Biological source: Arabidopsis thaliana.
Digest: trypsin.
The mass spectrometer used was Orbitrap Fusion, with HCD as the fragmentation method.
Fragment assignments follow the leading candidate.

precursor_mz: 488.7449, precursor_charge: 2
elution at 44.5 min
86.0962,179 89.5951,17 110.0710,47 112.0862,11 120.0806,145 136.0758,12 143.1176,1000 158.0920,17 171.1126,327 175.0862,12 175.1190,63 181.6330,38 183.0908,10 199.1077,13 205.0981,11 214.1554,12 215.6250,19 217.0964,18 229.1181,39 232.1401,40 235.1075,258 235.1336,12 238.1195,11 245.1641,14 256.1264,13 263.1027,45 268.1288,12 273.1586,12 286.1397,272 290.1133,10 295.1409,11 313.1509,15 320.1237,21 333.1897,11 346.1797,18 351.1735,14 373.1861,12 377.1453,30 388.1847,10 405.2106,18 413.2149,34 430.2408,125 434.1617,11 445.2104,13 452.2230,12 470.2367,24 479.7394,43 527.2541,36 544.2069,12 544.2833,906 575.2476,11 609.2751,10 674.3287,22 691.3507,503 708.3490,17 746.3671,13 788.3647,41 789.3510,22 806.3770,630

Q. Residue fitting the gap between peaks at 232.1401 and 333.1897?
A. The gap comes to 101.0496. The residue that fits is threonine (T), residue mass 101.0477.

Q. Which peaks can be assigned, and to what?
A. 86.0962 imm(L/I), 112.0862 imm(R-NH3), 120.0806 imm(F), 143.1176 a2, 158.0920 y1-NH3, 171.1126 b2, 175.1190 y1, 199.1077 internal PT, 205.0981 internal FG, 229.1181 internal ID, 232.1401 y2, 235.1075 internal DF-CO, 263.1027 internal DF, 268.1288 b3-H2O, 286.1397 b3, 313.1509 internal GGPT, 320.1237 internal DFG, 333.1897 y3, 346.1797 y7++, 377.1453 internal DFGG, 413.2149 y4-NH3, 430.2408 y4, 470.2367 y5-NH3, 479.7394 parent-H2O++, 527.2541 y6-NH3, 544.2833 y6, 674.3287 y7-NH3, 691.3507 y7, 788.3647 y8-H2O, 789.3510 y8-NH3, 806.3770 y8

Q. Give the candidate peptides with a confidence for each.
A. GIDFGGPTGR
How sure: very strong
Competing matches: none

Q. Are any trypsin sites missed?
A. Missed sites: 0.

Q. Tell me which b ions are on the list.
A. b2 and b3.